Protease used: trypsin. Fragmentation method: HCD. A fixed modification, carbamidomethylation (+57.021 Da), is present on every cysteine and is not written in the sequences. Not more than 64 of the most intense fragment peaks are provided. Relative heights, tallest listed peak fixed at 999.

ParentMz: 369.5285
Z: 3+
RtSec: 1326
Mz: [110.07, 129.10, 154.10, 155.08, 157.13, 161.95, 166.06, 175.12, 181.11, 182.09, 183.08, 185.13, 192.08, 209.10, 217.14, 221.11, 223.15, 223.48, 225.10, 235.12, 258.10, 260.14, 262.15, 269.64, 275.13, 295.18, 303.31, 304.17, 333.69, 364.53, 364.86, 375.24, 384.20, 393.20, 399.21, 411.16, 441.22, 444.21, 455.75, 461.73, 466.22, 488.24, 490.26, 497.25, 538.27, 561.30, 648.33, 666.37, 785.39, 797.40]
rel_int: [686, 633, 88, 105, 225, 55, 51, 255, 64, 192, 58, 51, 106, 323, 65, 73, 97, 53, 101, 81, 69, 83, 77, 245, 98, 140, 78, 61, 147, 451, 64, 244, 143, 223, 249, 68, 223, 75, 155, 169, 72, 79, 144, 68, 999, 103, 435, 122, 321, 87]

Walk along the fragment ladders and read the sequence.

Precursor m/z 369.5285 at 3+ works out to 1105.564 Da neutral mass.

y ions, from the C-terminus, starting at water plus a proton (19.018):
y1 175.12: +156.10 = R
y2 262.15: +87.03 = S
y3 375.24: +113.09 = L/I
y4 490.26: +115.02 = D
y5 561.30: +71.04 = A
y6 648.33: +87.03 = S
y7 785.39: +137.06 = H
Delta mass, final y ion to intact peptide (MH+): 321.18 = a gap, not read here

Partial sequence: [321.18 Da]HSADLSR. Mass does not tell L from I, so L stands for either.

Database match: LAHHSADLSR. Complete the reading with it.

321.18 Da is LAH, whose residues add up to 321.180.
Peptide mass: 1105.563 Da (calculated).

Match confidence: very strong
Matched peaks:
| m/z | ion |
|---|---|
| 110.07 | H immonium |
| 157.13 | a2 |
| 175.12 | y1 |
| 185.13 | b2 |
| 262.15 | y2 |
| 375.24 | y3 |
| 384.20 | y7-H2O^2+ |
| 393.20 | y7^2+ |
| 461.73 | y8^2+ |
| 488.24 | y9-H2O^2+ |
| 490.26 | y4 |
| 497.25 | y9^2+ |
| 561.30 | y5 |
| 648.33 | y6 |
| 785.39 | y7 |